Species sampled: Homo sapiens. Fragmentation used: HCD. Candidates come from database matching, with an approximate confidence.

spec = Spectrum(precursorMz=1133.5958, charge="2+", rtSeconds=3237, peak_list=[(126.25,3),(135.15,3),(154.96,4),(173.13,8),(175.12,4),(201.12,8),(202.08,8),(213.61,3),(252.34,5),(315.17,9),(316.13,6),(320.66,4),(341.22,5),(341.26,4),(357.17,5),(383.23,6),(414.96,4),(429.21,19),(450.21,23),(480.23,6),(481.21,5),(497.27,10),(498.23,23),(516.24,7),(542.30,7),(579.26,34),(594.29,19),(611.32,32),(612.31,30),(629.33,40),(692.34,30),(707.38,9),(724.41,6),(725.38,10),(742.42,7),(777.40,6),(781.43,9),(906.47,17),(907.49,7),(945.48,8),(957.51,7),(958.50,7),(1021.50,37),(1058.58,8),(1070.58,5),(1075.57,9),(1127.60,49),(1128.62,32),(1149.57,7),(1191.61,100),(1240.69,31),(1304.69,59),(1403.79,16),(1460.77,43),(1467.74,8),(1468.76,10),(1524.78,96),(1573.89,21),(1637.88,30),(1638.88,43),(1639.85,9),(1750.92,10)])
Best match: SINSNLLGYIGIDTIIEQM[Oxidation]R
Posterior probability: 0.99
Not ruled out: none
Formula: C98H164N26O33S
Precursor mass error: +4.2 ppm
Matched intensity: 79%
Source protein: Neuronal-specific septin-3 (SEPTIN3, Q9UH03)
Location: 33-52
Species: Homo sapiens
Residues whose order the peaks leave open: S1-I2, S4-N5, G11-I12, T14-I15, Q18-M19
Identified fragments:
a_2 173.13
y_1 175.12
b_2 201.12
internal-NS 202.08
b_3 315.17
internal-NSN 316.13
internal-NLL 341.22
internal-INSN 429.21
y_3 450.21
b_5-H2O 498.23
b_5 516.24
y_4 579.26
b_6-H2O 611.32
b_6-NH3 612.31
b_6 629.33
y_5 692.34
b_7-H2O 724.41
b_7-NH3 725.38
b_7 742.42
b_8-H2O 781.43
y_7 906.47
b_9-NH3 945.48
y_8 1021.50
y_9-CH4SO 1070.58
b_10 1075.57
y_10-CH4SO 1127.60
y_10 1191.61
y_11-CH4SO 1240.69
y_11 1304.69
y_13-CH4SO 1460.77
y_12 1467.74
y_13 1524.78
y_14 1637.88
y_14 isotope 1638.88
y_15 1750.92